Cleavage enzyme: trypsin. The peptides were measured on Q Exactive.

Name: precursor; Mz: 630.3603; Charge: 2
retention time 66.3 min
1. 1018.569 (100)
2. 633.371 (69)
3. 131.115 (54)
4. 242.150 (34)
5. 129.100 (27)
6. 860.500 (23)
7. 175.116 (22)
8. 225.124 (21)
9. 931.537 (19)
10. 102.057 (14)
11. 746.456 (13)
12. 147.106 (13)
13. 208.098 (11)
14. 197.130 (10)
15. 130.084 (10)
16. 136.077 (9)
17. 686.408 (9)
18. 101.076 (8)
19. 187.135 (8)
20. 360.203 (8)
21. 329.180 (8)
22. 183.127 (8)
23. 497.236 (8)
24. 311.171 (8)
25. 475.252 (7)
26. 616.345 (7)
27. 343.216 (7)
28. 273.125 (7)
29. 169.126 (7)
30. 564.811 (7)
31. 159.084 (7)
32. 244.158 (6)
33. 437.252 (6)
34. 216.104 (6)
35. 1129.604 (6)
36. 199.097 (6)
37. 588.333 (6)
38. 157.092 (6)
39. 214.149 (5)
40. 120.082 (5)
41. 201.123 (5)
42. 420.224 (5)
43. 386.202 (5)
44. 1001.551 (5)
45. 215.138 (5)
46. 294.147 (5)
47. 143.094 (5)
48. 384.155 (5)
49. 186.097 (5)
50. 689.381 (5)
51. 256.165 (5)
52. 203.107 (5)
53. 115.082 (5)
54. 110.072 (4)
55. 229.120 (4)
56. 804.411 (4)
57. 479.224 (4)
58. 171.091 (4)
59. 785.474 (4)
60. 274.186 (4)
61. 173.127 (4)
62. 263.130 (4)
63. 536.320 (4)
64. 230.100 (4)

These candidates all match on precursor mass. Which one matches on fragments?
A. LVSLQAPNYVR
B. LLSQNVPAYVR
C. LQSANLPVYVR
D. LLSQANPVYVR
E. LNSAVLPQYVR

LQSANLPVYVR, candidate C. Matched fragment ions of the b and y series: 3 for A, 3 for B, 10 for C, 5 for D and 4 for E.

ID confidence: 99%
Ions assigned: imm. Y = 136.077, internal-PV = 197.130, b2-NH3+ = 225.124, b2+ = 242.150, y2+ = 274.186, b3-H2O+ = 311.171, b3+ = 329.180, internal-SANL = 386.202, y3-NH3+ = 420.224, y3+ = 437.252, b5-NH3+ = 497.236, y4+ = 536.320, y10-H2O++ = 564.811, y5-NH3+ = 616.345, y5+ = 633.371, y6+ = 746.456, y7+ = 860.500, y8+ = 931.537, y9-NH3+ = 1001.551, y9+ = 1018.569, y10-NH3+ = 1129.604